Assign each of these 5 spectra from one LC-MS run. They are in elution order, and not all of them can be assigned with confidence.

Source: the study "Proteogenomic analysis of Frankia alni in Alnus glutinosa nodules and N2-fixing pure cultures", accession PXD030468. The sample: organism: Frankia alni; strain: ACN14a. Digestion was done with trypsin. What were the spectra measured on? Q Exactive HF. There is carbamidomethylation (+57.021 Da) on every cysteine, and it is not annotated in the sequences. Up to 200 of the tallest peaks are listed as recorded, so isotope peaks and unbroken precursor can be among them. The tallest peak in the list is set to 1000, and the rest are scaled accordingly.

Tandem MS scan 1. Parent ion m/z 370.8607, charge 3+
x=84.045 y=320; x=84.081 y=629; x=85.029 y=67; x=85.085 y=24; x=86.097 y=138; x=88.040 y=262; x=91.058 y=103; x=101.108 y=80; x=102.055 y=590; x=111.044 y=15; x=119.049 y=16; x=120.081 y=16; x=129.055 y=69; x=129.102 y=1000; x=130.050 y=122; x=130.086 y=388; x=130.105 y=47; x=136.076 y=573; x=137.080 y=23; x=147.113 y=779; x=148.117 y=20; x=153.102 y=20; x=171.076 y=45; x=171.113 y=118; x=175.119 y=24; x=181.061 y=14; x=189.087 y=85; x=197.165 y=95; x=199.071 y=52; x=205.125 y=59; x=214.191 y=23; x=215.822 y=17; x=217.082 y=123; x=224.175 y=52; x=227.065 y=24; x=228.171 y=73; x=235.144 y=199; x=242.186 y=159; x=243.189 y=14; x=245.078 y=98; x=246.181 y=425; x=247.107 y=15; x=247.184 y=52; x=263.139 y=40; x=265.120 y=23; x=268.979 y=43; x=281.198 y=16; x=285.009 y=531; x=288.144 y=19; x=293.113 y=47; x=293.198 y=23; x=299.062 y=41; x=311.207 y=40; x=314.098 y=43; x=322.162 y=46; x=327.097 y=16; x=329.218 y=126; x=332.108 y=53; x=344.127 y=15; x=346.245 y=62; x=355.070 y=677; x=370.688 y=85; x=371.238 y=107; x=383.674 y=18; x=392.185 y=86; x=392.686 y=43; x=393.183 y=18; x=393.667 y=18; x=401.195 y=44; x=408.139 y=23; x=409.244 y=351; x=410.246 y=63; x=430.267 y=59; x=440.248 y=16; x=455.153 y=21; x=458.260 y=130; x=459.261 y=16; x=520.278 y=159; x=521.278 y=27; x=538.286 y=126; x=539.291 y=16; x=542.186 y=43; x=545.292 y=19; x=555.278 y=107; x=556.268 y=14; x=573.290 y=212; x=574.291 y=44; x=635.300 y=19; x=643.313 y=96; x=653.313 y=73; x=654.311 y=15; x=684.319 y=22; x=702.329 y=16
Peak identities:
  147.113 y1 +K
  246.181 y2 +V
  409.244 y3 +Y
  205.125 y3++
  538.286 y4 +E
  653.313 y5 +D
  242.186 b2 +KI
  329.218 b3 +S
  458.260 b4 +E
  573.290 b5 +D
  702.329 b6 +E
  129.102 y1-H2O
  130.086 y1-NH3
  228.171 y2-H2O
  520.278 y4-H2O
  635.300 y5-H2O
  224.175 b2-H2O
  311.207 b3-H2O
  440.248 b4-H2O
  555.278 b5-H2O
  684.319 b6-H2O
  101.108 a1
  214.191 a2
  430.267 a4
  545.292 a5
  314.098 int(SED-H2O)
  332.108 int(SED)
  392.185 int(EYV)
  408.139 int(DEY)
  84.045 Imm-E-H2O
  84.081 Imm-K-NH3
  86.097 Imm-L/I
  88.040 Imm-D
  102.055 Imm-E
  136.076 Imm-Y
  85.085 Imm-K-NH3 13C
  130.105 y1-H2O 13C
  137.080 Imm-Y 13C
  148.117 y1 13C
  243.189 b2 13C
  247.184 y2 13C
  410.246 y3 13C
  459.261 b4 13C
  521.278 y4-H2O 13C
  539.291 y4 13C
  574.291 b5 13C
  654.311 y5 13C
Proposed peptides:
  KISEDEYVK: 0.50
  KISEEDYVK: 0.25
  none of these: 0.25

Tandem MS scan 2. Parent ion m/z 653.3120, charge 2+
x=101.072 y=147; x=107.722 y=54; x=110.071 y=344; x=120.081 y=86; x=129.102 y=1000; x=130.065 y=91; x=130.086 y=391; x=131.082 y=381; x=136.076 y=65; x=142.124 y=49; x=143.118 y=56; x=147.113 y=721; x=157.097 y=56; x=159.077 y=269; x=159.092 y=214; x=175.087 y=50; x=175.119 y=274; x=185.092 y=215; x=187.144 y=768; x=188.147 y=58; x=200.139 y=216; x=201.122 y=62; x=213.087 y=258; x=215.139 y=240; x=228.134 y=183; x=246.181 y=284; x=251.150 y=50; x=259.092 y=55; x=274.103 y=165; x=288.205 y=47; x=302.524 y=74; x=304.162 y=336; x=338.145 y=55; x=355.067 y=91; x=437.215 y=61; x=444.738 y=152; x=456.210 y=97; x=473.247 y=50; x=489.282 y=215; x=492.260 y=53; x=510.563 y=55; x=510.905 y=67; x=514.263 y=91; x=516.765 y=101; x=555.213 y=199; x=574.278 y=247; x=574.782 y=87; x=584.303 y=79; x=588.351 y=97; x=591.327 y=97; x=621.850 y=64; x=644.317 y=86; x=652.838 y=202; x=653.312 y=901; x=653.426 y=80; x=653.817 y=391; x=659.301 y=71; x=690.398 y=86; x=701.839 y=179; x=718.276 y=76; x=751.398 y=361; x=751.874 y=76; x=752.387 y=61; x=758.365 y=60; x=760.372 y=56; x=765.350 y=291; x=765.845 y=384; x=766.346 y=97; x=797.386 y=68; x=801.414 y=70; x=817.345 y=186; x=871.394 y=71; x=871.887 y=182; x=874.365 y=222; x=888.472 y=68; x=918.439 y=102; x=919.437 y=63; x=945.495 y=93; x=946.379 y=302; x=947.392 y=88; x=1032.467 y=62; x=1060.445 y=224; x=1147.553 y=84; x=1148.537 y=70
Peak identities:
  147.113 y1 +K
  246.181 y2 +V
  489.282 y4 +GW
  588.351 y5 +V
  888.472 y7 +HY
  444.738 y7++
  945.495 y8 +G
  473.247 y8++
  516.765 y9++ +S
  1147.553 y10 +D
  574.278 y10++
  159.077 b2 +SA
  274.103 b3 +D
  555.213 b6 +SGH
  718.276 b7 +Y
  817.345 b8 +V
  874.365 b9 +G
  1060.445 b10 +W
  129.102 y1-H2O
  130.086 y1-NH3
  131.082 a2
  653.312 prec++
  110.071 Imm-H
  136.076 Imm-Y
  159.092 Imm-W
  574.782 y10++ 13C
  653.817 prec++ 13C
Proposed peptides:
  SADSGHYVGWVK: 0.99

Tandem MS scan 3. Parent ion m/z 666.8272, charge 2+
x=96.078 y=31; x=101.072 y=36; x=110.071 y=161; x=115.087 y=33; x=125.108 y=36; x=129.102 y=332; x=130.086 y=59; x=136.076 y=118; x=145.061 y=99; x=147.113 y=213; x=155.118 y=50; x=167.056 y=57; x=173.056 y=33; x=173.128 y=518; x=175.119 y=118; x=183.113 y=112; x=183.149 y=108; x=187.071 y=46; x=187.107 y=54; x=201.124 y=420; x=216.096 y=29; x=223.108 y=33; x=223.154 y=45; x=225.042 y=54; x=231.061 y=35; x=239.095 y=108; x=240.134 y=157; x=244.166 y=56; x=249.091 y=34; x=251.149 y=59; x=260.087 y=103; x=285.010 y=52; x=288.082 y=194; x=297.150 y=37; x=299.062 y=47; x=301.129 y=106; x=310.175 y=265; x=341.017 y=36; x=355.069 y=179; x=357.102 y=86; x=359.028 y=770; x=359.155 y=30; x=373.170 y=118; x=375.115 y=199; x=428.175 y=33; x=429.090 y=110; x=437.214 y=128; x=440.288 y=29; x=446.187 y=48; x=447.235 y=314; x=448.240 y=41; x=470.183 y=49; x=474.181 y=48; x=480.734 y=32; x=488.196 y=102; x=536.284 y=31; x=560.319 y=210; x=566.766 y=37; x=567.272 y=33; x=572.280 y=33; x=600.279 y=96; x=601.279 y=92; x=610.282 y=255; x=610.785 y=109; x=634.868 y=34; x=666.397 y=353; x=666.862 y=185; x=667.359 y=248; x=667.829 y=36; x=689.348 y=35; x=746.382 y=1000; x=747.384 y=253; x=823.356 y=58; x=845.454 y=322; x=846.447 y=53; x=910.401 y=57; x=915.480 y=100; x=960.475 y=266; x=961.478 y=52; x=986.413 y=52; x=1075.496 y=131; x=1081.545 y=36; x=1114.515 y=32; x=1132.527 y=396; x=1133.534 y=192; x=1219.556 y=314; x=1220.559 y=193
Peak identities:
  147.113 y1 +K
  310.175 y2 +Y
  447.235 y3 +H
  560.319 y4 +L
  746.382 y6 +GE
  845.454 y7 +V
  960.475 y8 +D
  480.734 y8++
  1075.496 y9 +D
  1132.527 y10 +G
  566.766 y10++
  1219.556 y11 +S
  610.282 y11++
  201.124 b2 +LS
  373.170 b4 +GD
  488.196 b5 +D
  129.102 y1-H2O
  130.086 y1-NH3
  1114.515 y10-H2O
  183.113 b2-H2O
  240.134 b3-H2O
  470.183 b5-H2O
  173.128 a2
  145.061 int(SG)
  173.056 int(GD)
  187.071 int(GE)
  223.154 int(LH-CO)
  231.061 int(DD)
  251.149 int(LH)
  260.087 int(SGD)
  288.082 int(GDD)
  301.129 int(HY)
  375.115 int(SGDD)
  437.214 int(GELH)
  110.071 Imm-H
  136.076 Imm-Y
  448.240 y3 13C
  567.272 y10++ 13C
  610.785 y11++ 13C
  747.384 y6 13C
  961.478 y8 13C
  1133.534 y10 13C
  1220.559 y11 13C
Proposed peptides:
  LSGDDVGELHYK: 0.99

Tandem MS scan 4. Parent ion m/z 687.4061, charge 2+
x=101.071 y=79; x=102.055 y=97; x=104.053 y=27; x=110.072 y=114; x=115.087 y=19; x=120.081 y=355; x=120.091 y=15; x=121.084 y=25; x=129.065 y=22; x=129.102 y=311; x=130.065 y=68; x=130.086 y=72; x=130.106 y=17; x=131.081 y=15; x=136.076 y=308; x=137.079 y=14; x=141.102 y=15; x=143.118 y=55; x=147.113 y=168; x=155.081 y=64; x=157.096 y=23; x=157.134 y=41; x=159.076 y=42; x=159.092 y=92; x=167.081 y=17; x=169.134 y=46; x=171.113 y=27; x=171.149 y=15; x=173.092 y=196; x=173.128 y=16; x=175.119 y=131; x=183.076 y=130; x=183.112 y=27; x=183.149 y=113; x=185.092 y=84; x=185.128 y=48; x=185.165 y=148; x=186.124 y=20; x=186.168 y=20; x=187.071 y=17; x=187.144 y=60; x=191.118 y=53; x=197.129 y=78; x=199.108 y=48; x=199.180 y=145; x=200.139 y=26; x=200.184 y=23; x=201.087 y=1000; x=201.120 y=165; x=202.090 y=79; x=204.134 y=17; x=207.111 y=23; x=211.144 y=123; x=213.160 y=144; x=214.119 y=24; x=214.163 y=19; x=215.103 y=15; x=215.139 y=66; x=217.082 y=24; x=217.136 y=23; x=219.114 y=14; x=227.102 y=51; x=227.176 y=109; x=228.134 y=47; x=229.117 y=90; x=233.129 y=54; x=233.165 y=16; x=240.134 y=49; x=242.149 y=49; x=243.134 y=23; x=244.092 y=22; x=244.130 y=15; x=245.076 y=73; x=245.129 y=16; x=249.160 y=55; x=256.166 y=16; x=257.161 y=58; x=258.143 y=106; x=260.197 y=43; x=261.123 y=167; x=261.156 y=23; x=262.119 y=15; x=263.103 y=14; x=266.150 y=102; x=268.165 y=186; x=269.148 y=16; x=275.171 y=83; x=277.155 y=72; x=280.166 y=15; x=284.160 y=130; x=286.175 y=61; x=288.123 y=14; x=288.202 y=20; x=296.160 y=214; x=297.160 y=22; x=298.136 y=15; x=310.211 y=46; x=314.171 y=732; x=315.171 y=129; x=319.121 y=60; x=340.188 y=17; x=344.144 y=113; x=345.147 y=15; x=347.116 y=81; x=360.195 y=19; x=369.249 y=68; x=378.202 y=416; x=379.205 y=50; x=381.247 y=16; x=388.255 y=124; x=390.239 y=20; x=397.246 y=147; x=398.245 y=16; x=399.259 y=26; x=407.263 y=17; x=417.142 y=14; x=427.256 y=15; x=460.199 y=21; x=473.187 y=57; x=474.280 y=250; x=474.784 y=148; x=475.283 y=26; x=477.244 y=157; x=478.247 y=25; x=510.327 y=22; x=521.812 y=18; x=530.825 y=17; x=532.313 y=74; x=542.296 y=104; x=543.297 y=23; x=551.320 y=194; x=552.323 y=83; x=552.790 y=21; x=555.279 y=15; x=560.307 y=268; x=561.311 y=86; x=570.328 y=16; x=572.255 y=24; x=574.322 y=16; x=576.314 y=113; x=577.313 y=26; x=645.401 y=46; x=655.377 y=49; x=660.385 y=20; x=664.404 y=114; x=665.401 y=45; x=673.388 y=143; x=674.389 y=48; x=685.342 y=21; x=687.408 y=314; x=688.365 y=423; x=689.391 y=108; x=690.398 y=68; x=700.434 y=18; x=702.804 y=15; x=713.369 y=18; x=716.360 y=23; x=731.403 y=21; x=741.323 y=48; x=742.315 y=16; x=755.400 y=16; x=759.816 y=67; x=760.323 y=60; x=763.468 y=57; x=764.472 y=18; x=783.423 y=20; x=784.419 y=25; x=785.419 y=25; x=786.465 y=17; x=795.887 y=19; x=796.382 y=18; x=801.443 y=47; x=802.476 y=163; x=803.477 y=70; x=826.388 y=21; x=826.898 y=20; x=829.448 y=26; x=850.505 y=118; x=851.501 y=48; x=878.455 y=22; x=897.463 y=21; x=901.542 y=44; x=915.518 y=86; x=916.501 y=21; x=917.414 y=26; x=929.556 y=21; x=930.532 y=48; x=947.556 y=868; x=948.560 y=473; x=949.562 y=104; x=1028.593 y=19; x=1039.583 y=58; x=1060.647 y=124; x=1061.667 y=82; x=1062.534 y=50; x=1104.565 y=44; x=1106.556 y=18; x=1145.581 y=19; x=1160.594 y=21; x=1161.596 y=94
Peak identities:
  147.113 y1 +K
  275.171 y2 +Q
  388.255 y3 +I
  551.320 y4 +Y
  664.404 y5 +L
  763.468 y6 +V
  850.505 y7 +S
  947.556 y8 +P
  474.280 y8++
  1060.647 y9 +L
  530.825 y9++
  201.087 b2 +EA
  314.171 b3 +I
  427.256 b4 +L
  129.102 y1-H2O
  130.086 y1-NH3
  257.161 y2-H2O
  258.143 y2-NH3
  930.532 y8-NH3
  183.076 b2-H2O
  296.160 b3-H2O
  102.055 a1
  173.092 a2
  286.175 a3
  399.259 a4
  687.408 prec++
  157.096 int(PS-CO)
  157.134 int(AI-CO)
  167.081 int(PS-H2O)
  183.149 int(LP-CO)
  185.092 int(PS)
  185.128 int(AI)
  185.165 int(VL-CO)
  199.180 int(IL-CO)
  211.144 int(LP)
  213.160 int(VL)
  227.176 int(IL)
  242.149 int(IQ)
  249.160 int(LY-CO)
  266.150 int(PSV-H2O)
  277.155 int(LY)
  284.160 int(PSV)
  390.239 int(LYI)
  397.246 int(LPSV)
  560.307 int(PSVLY)
  673.388 int(PSVLYI)
  101.071 Imm-Q
  136.076 Imm-Y
  130.106 y1-H2O 13C
  137.079 Imm-Y 13C
  186.168 int(VL-CO) 13C
  200.184 int(IL-CO) 13C
  202.090 b2 13C
  214.163 int(VL) 13C
  315.171 b3 13C
  474.784 y8++ 13C
  475.283 y8++ 13C2
  552.323 y4 13C
  561.311 int(PSVLY) 13C
  674.389 int(PSVLYI) 13C
  764.472 y6 13C
  851.501 y7 13C
  948.560 y8 13C
  949.562 y8 13C2
Proposed peptides:
  EAILPSVLYIQK: 0.99

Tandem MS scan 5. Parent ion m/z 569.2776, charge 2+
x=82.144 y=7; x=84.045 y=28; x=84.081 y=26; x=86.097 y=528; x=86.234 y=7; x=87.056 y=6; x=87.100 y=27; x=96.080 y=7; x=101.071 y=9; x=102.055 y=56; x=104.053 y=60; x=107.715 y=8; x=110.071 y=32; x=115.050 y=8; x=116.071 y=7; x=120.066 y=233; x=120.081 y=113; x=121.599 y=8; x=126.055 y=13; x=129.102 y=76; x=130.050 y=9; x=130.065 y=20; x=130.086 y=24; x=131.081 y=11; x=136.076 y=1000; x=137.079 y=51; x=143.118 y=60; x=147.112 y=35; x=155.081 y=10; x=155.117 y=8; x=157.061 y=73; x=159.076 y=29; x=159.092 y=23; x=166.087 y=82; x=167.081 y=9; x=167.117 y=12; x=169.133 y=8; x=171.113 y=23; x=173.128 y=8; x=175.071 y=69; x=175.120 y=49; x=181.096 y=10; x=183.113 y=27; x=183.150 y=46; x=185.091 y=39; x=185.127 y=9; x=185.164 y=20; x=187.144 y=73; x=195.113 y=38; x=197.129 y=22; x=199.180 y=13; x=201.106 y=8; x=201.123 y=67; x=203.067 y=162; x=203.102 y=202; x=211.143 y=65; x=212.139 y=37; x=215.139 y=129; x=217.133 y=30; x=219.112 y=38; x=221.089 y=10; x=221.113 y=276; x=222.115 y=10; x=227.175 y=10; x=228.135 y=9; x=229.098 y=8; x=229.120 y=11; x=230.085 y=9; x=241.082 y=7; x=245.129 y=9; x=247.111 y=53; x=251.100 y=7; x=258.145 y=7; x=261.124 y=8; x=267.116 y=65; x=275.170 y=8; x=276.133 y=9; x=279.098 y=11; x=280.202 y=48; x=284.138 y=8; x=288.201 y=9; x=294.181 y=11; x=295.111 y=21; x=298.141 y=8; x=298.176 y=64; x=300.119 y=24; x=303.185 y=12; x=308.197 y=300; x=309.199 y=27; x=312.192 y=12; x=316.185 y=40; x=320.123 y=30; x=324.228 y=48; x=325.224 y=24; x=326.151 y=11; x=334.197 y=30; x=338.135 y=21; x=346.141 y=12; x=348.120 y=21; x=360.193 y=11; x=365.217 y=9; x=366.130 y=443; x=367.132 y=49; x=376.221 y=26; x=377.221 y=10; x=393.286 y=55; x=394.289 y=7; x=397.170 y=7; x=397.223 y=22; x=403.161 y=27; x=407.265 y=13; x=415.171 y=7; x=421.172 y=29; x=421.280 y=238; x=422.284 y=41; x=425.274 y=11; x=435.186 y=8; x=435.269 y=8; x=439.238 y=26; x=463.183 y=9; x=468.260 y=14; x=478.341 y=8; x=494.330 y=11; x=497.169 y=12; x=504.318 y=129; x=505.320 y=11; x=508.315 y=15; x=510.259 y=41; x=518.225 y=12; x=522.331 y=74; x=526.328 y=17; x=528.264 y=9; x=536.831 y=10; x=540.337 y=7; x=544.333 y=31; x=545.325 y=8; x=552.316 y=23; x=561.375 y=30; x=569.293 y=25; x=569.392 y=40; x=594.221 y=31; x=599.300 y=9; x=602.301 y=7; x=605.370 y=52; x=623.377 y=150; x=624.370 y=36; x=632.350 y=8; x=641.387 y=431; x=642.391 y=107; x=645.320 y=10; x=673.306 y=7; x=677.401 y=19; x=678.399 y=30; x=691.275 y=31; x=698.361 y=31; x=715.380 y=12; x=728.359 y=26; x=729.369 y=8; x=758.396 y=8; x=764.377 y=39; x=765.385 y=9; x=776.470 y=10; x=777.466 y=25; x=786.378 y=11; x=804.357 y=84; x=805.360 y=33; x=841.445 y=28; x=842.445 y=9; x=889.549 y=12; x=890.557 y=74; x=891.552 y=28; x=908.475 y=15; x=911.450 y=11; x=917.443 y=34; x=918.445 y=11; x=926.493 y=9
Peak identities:
  120.066 y1 +T
  221.113 y2 +T
  334.197 y3 +L
  544.333 y5 +PI
  641.387 y6 +P
  203.067 b2 +SD
  366.130 b3 +Y
  497.169 b4 +M
  594.221 b5 +P
  691.275 b6 +P
  804.357 b7 +I
  917.443 b8 +L
  102.055 y1-H2O
  203.102 y2-H2O
  316.185 y3-H2O
  526.328 y5-H2O
  623.377 y6-H2O
  348.120 b3-H2O
  175.071 a2
  338.135 a3
  167.117 int(PP-CO)
  183.150 int(PI-CO)
  187.144 int(LT-CO)
  195.113 int(PP)
  197.129 int(LT-H2O)
  199.180 int(IL-CO)
  201.106 int(MP-CO)
  211.143 int(PI)
  215.139 int(LT)
  227.175 int(IL)
  229.098 int(MP)
  251.100 int(DY-CO)
  267.116 int(YM-CO)
  279.098 int(DY)
  295.111 int(YM)
  308.197 int(PPI)
  324.228 int(PIL)
  326.151 int(MPP)
  421.280 int(PPIL)
  425.274 int(PILT)
  439.238 int(MPPI)
  522.331 int(PPILT)
  86.097 Imm-L/I
  104.053 Imm-M
  136.076 Imm-Y
  87.100 Imm-L/I 13C
  137.079 Imm-Y 13C
  222.115 y2 13C
  309.199 int(PPI) 13C
  367.132 b3 13C
  422.284 int(PPIL) 13C
  642.391 y6 13C
  805.360 b7 13C
  918.445 b8 13C
Proposed peptides:
  SDYMPPILTT: 0.99